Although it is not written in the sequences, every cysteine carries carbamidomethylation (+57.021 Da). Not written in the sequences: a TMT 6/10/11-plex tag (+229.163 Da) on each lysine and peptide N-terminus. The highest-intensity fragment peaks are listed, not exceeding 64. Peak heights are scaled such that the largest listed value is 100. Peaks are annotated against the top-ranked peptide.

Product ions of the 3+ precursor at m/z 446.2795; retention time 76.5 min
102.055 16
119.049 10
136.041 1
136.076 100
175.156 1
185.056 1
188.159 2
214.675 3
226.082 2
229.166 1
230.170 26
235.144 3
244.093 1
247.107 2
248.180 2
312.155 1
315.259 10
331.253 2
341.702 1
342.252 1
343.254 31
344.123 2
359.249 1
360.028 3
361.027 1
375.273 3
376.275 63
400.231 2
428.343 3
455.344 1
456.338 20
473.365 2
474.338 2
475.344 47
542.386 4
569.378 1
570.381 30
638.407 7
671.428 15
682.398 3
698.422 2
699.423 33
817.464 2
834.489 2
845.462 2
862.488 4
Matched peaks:
m/z 376.275: y1 +K
m/z 475.344: y2 +V
m/z 638.407: y3 +Y
m/z 343.254: b1 +L
m/z 456.338: b2 +I
m/z 570.381: b3 +N
m/z 699.423: b4 +E
m/z 862.488: b5 +Y
m/z 359.249: y1-NH3
m/z 682.398: b4-NH3
m/z 845.462: b5-NH3
m/z 315.259: a1
m/z 428.343: a2
m/z 542.386: a3
m/z 671.428: a4
m/z 834.489: a5
m/z 226.082: internal NE-H2O
m/z 244.093: internal NE
m/z 102.055: imm E
m/z 136.076: imm Y
m/z 230.170: tag ion
Match: LINEYVK (0.99)
Explained intensity: 89% | Backbone bonds with an ion: 6 of 6 | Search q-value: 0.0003 | Residues whose order the peaks leave open: none

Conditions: Derived from Bos taurus. The sample: material: serum. Digestion of the proteins employed trypsin. Mass spectrometer: Q Exactive.